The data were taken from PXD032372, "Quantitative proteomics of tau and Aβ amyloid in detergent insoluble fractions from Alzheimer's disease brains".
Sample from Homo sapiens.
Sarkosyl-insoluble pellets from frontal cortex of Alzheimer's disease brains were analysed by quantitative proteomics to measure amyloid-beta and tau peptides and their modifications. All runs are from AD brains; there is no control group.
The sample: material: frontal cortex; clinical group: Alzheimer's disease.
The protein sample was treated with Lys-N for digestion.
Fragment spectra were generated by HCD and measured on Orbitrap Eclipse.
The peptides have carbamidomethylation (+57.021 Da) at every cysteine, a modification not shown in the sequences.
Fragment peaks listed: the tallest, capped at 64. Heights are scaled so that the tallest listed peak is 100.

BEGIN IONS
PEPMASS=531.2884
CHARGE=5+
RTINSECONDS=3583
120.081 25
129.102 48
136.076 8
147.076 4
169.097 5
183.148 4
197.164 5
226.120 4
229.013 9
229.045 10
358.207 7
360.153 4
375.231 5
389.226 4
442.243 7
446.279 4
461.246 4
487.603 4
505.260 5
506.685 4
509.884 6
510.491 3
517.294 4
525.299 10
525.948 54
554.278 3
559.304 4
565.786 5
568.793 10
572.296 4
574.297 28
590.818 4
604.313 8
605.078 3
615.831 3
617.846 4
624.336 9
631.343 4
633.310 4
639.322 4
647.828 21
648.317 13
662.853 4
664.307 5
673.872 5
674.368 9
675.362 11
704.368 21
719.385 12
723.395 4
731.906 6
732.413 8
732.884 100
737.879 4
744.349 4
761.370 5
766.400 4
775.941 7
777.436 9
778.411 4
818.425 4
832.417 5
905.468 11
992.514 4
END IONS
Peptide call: KIHGQNVPFDAVVVDKSTGEGVIRS (prob. 90%)
Mods: none
Chemical formula: C116H190N34O37
Precursor error: +0.9 ppm
Bonds covered: 9 of 24
Source protein: Calsyntenin-1 (CLSTN1, O94985)
Observed mass: 2651.406 Da
Order not fixed by the main ion series: K1-V7, P8-D10, V14-D15, T18-V22, I23-S25
Fragment ions: 375.231: y3+; 818.425: y8+; 905.468: y9+; 517.294: y10++; 624.336: y12++; 673.872: y13++; 723.395: y14++; 777.436: b7+; 389.226: b7++; 568.793: b10++; 604.313: b11++; 358.207: y3-NH3+; 565.786: y11-H2O++; 615.831: y12-NH3++; 120.081: imm F